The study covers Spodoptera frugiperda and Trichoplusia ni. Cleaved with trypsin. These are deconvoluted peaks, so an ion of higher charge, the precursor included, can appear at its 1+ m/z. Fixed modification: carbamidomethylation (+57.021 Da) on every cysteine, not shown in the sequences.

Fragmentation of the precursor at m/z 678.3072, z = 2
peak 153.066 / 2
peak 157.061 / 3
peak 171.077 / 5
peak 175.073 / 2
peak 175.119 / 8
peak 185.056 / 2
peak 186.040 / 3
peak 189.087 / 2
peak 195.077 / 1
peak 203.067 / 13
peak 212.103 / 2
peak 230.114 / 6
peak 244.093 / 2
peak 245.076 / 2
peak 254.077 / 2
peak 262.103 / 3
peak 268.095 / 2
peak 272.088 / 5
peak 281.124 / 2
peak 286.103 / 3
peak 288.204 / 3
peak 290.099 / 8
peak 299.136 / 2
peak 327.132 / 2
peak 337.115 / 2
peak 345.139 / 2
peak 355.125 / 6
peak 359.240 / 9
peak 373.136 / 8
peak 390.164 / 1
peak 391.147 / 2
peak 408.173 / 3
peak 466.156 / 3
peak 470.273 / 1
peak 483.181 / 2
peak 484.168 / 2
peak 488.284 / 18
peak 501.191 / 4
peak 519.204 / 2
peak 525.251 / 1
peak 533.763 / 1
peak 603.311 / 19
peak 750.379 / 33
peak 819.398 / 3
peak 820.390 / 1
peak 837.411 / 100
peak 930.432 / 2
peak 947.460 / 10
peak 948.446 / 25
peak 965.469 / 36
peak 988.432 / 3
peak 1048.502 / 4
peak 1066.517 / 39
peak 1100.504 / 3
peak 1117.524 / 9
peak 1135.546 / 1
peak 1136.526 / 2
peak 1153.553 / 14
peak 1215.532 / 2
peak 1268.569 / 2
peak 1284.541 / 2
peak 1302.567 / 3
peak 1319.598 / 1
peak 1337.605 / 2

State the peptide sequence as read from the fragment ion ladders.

The neutral mass is 1354.600 Da for the 2+ precursor at m/z 678.3072.

y ions read from the C-terminal end; the starting point is water plus a proton (19.018):
y1 175.119: +156.101 = R
y2 288.204: +113.085 = L/I
y3 359.240: +71.036 = A
y4 488.284: +129.044 = E
y5 603.311: +115.027 = D
y6 750.379: +147.068 = F
y7 837.411: +87.032 = S
y8 965.469: +128.058 = Q
y9 1066.517: +101.048 = T
y10 1153.553: +87.036 = S
y11 1268.569: +115.016 = perhaps D
How far from the last y ion to MH+? 87.04 = S

In the b series, reading runs from the N-terminus and begins at a proton (1.007):
b2 203.067: +202.060 = tentatively A + M, or D + S, order unknown
b3 290.099: +87.032 = S
b4 391.147: +101.048 = T
b5 519.204: +128.057 = Q

Putting the steps together: S[115.016 Da]STQSFDEALR. This is not a full sequence. L stands for leucine or isoleucine, which have the same mass.

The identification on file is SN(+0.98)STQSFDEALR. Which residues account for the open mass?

N(+0.98) accounts for the 115.016 gap (calc. 115.027).
Its calculated mass is 1354.600 Da, and the precursor gives 1354.600.

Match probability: 90%
Labelled peaks: {"837.411": "y7+", "1066.517": "y9+", "965.469": "y8+", "750.379": "y6+", "948.446": "y8-NH3+", "603.311": "y5+", "488.284": "y4+", "1153.553": "y10+", "203.067": "b2+", "947.460": "y8-H2O+", "359.240": "y3+", "290.099": "b3+", "175.119": "y1+", "373.136": "b4-H2O+", "230.114": "internal TQ", "272.088": "b3-H2O+", "171.077": "internal ST-H2O", "501.191": "b5-H2O+", "1048.502": "y9-H2O+", "819.398": "y7-H2O+", "262.103": "a3+", "186.040": "b2-NH3+", "288.204": "y2+", "245.076": "internal DE", "185.056": "b2-H2O+", "1136.526": "y10-NH3+", "519.204": "b5+", "175.073": "a2+", "189.087": "internal ST", "391.147": "b4+", "1268.569": "y11+", "212.103": "internal TQ-H2O", "525.251": "y9-NH3++", "470.273": "y4-H2O+", "533.763": "y9++", "1135.546": "y10-H2O+", "820.390": "y7-NH3+"}